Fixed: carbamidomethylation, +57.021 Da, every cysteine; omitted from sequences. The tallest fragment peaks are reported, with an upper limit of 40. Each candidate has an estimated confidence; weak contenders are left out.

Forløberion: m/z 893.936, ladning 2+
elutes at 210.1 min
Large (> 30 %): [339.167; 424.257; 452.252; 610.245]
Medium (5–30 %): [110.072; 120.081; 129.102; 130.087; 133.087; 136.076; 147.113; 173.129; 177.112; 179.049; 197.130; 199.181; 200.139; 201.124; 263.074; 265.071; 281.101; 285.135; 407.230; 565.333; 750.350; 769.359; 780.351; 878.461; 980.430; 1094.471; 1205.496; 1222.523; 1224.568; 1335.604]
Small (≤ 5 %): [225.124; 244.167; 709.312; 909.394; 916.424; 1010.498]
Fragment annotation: 179.05 y1, 610.25 y4, 709.31 y5, 780.35 y6, 909.39 y7, 980.43 y8, 1094.47 y9, 1222.52 y10, 1335.60 y11, 225.12 b2, 339.17 b3, 452.25 b4, 565.33 b5, 1205.50 y10-NH3, 197.13 a2, 424.26 a4, 285.14 int HF, 110.07 imm. H, 120.08 imm. F
Sequence: [Gln->pyro-Glu]-QLNIIQNAEAVHFFC
Confidence: almost certain
PTMs: cyclisation to pyroglutamate on the N-terminus | Chemical formula: C81H119N21O23S | Calculated monoisotopic mass: 1785.8508 Da | Protein: 4-aminobutyrate aminotransferase, mitochondrial (ABAT, P80404) | Neutral mass: 1785.857 Da | Residues the ladder does not order: Q1-L2, H12-F14

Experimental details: The sample derives from Homo sapiens. Sample conditions: method: Q Exactive, LC-MS/MS. Fragmentation used: HCD.